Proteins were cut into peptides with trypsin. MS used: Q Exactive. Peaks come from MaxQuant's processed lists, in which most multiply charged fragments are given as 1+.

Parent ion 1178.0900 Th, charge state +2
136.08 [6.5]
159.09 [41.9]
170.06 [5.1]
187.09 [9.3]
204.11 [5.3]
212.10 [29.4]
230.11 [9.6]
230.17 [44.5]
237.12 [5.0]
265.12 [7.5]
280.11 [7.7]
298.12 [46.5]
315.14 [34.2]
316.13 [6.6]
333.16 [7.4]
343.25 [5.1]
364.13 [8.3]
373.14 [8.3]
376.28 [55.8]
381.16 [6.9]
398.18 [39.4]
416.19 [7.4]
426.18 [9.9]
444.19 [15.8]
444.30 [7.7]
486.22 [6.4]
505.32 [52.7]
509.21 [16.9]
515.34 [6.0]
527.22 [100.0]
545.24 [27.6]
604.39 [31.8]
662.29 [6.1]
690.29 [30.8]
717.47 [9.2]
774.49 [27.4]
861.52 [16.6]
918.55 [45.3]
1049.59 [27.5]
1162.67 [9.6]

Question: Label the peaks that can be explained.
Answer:
  376.28 y1 +K(tmt)
  505.32 y2 +E
  604.39 y3 +V
  717.47 y4 +L
  774.49 y5 +G
  861.52 y6 +S
  918.55 y7 +G
  1049.59 y8 +M
  1162.67 y9 +L
  316.13 b2 +(ac)-SW
  444.19 b3 +Q
  545.24 b4 +T
  298.12 b2-18
  426.18 b3-18
  527.22 b4-18
  690.29 b5-18
  416.19 a3
  212.10 int QT-18
  230.11 int QT
  237.12 int TY-28
  265.12 int TY
  315.14 int WQ
  373.14 int DEQ
  486.22 int IDEQ
  136.08 imm(Y)
  159.09 imm(W)
  230.17 intact tag

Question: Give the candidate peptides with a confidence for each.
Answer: (ac)-SWQTYIDEQLMGSGLVEK(tmt)
Confidence: almost certain

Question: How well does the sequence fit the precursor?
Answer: Calculation gives m/z 1178.0906, hence an error of -0.5 ppm.